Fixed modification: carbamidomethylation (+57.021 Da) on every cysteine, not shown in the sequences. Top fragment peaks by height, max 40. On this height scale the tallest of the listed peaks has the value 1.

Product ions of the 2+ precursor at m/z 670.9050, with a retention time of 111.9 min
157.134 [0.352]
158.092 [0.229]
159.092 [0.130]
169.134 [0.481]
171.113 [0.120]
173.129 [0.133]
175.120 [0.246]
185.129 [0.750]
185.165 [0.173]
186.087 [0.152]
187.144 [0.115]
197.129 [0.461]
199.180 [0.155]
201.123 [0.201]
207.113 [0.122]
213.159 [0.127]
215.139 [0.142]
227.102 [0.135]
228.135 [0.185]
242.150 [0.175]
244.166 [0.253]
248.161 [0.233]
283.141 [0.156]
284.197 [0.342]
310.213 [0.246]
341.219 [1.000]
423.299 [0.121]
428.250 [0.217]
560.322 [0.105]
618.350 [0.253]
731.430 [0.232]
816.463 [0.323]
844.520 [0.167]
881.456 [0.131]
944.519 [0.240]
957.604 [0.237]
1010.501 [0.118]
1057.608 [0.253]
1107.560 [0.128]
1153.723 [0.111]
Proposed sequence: IAVLQFQLSPPK
Chance of being right: 0.99
Modifications: none
Calculated monoisotopic mass: 1339.7864 Da
Precursor error: +6.8 ppm
Bonds covered: 7 of 11
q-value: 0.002
Neutral mass: 1339.795 Da
Residues whose order the peaks leave open: I1-A2, F6-L8, P11-K12
Assigned peaks:
y2 244.166
y3 341.219
y4 428.250
y7 816.463
y8 944.519
y9 1057.608
b2 185.129
b3 284.197
a2 157.134

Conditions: Protein digestion was performed with trypsin. The mass spectrometer was Q Exactive.